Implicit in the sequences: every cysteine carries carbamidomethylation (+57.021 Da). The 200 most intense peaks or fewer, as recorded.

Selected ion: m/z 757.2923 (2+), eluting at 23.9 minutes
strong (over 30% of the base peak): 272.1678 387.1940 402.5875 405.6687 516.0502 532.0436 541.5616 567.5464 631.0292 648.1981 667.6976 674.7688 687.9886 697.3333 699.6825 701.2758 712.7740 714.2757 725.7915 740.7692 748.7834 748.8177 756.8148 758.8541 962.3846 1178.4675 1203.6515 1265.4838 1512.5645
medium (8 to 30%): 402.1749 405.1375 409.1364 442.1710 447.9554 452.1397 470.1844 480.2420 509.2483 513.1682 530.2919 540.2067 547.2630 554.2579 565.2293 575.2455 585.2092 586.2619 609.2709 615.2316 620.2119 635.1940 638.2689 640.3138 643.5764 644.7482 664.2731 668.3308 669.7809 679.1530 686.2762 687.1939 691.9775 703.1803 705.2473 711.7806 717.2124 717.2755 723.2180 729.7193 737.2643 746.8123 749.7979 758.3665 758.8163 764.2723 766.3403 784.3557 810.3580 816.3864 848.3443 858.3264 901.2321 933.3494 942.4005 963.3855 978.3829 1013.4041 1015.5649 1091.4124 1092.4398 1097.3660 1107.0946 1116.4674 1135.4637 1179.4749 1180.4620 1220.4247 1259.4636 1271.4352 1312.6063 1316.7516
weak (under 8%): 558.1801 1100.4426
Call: M[Oxidation]TSSENFDEYM[Oxidation]K (99%)
Mods: oxidation on M1 and oxidation on M11 | Formula: C62H92N14O26S2 | Theoretical neutral mass: 1512.5749 Da | Matched intensity: 16% | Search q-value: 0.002 | Residues the ladder does not order: M1-T2, E9-Y10, M11-K12
Labelled peaks: 405.1375 [b4-H2O] | 586.2619 [y4] | 674.7688 [y11-H2O++] | 701.2758 [y5] | 748.7834 [precursor-NH3++] | 848.3443 [y6] | 962.3846 [y7] | 963.3855 [y7 13C] | 1091.4124 [y8] | 1178.4675 [y9] | 1179.4749 [y9 13C] | 1220.4247 [b10] | 1265.4838 [y10]

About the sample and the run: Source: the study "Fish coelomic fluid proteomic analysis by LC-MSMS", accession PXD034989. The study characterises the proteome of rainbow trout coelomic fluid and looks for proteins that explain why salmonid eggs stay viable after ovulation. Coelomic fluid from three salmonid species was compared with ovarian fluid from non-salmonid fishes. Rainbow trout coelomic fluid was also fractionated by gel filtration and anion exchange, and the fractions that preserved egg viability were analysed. Enzymatic digestion was performed using trypsin. Analysis was carried out on timsTOF Pro.